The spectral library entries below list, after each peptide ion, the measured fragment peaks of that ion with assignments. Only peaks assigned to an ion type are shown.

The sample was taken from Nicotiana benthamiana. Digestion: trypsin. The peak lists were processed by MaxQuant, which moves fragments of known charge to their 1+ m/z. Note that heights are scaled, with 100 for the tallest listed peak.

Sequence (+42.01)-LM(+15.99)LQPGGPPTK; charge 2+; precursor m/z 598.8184
101.071/5 imm Q;
128.107/20 a1;
129.102/13 y1-H2O;
130.086/7 y1-NH3;
147.113/15 y1;
239.139/8 b2-CH4SO;
285.126/21 b2-H2O;
303.137/21 b2;
345.213/3 y3;
389.186/2 M(+15.99)LQ internal;
398.211/4 b3-H2O;
416.220/7 b3;
442.266/10 y4;
499.288/3 y5;
544.278/2 b4;
556.310/4 y6;
635.352/3 y7-H2O;
653.361/100 y7;
763.408/4 y8-H2O;
764.392/16 y8-NH3;
781.419/8 y8;
894.504/35 y9;
977.540/2 y10-CH4SO;
1041.541/6 y10
Reliability: very likely

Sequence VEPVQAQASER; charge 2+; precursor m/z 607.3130
101.071/2 imm Q;
102.055/2 imm E;
169.133/18 PV-CO internal;
175.119/5 y1;
197.128/12 PV internal;
201.123/17 a2;
229.118/11 b2;
325.187/7 PVQ internal;
326.171/1 b3;
391.193/2 y3;
396.224/2 PVQA internal;
436.219/1 y8-NH3^2;
462.230/6 y4;
524.282/1 PVQAQ internal;
590.290/8 y5;
661.326/20 y6;
771.371/4 y7-H2O;
772.357/4 y7-NH3;
789.384/40 y7;
888.454/10 y8;
968.481/5 y9-NH3;
985.505/100 y9
Reliability: near certain